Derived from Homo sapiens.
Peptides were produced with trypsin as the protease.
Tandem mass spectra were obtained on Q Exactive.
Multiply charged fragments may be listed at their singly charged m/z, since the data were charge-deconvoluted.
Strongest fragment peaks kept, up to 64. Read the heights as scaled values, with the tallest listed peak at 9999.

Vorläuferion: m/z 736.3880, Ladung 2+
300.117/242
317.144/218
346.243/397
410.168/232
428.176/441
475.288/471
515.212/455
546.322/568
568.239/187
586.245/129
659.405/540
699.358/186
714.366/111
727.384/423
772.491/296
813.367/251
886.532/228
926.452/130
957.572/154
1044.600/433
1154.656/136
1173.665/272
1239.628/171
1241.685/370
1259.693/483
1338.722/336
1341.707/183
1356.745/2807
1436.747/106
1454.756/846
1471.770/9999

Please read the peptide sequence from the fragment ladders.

Precursor record: m/z 736.3880 | charge 2+ | neutral mass 1470.761 Da.

In the y series, reading runs from the C-terminus and begins at water plus a proton (19.018):
y(n) 346.243: +327.225 = a stretch of undetermined residues
y(n) 475.288: +129.045 = E
y(n) 546.322: +71.034 = A
y(n) 659.405: +113.083 = L/I
y(n) 772.491: +113.086 = L/I
y(n) 886.532: +114.041 = N
y(n) 957.572: +71.040 = A
y(n) 1044.600: +87.028 = S
y(n) 1259.693: +215.093 = a gap that could be N + T, or Q + S
y(n) 1356.745: +97.052 = P
The whole peptide (MH+) lies 115.02 above the last y ion, matching D

We read the b series from the N-terminus, starting from a proton (1.007):
b(n) 300.117: +299.110 = a stretch of undetermined residues
b(n) 428.176: +128.059 = Q
b(n) 515.212: +87.036 = S
b(n) 586.245: +71.033 = A
b(n) 813.367: +227.122 = a gap that could be A + R, or L/I + N, or Q + V
b(n) 926.452: +113.085 = L/I

Joining the ladders at b 300.117 and y 1259.693: 87.03 = S

From these steps alone: DPSQSANLLAE[327.225 Da]. L is written for L/I.

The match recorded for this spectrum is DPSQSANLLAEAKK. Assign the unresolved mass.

327.225: AKK, 327.227 by calculation
Total: 1470.768 Da calculated, 1470.761 Da from the precursor.

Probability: 0.99
Fragment assignments:
- 1471.770: precursor
- 1356.745: y13
- 546.322: y5
- 659.405: y6
- 1259.693: y12
- 475.288: y4
- 515.212: b5
- 428.176: b4
- 1044.600: y10
- 727.384: precursor-H2O^2
- 346.243: y3
- 1241.685: y12-H2O
- 1338.722: y13-H2O
- 772.491: y7
- 813.367: b8
- 300.117: b3
- 410.168: b4-H2O
- 886.532: y8
- 568.239: b6-H2O
- 957.572: y9
- 1154.656: y11-H2O
- 926.452: b9
- 586.245: b6